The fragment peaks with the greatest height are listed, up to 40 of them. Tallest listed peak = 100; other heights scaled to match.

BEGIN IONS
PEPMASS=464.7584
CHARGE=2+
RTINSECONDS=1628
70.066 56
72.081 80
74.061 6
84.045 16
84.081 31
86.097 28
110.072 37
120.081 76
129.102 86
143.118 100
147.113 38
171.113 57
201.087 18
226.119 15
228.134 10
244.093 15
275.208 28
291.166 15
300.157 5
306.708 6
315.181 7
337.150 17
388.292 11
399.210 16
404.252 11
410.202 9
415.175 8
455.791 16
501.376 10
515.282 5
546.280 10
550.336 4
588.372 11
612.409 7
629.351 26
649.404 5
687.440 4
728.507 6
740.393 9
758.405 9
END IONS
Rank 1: AVEPQLSGK
Probability: 0.99
Theoretical neutral mass: 927.5025 Da
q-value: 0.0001
Organism: Mus musculus
Observed mass: 927.502 Da
Identified fragments: 147.113 [y1], 291.166 [y3], 404.252 [y4], 315.181 [y6^2], 758.405 [y7], 171.113 [b2], 300.157 [b3], 129.102 [y1-H2O], 515.282 [y5-NH3], 740.393 [y7-H2O], 143.118 [a2], 226.119 [internal PQ], 70.066 [imm. P], 72.081 [imm. V], 84.045 [imm. E-H2O], 84.081 [imm. K-NH3], 86.097 [imm. L/I]

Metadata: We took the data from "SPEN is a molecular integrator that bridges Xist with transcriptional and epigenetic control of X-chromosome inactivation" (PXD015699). Sample origin: Mus musculus. Sample details: material: nuclear extract; extract: GFP-trap immunoprecipitate. Digestion: trypsin. MS2 spectra: HCD, acquired on Q Exactive HF-X.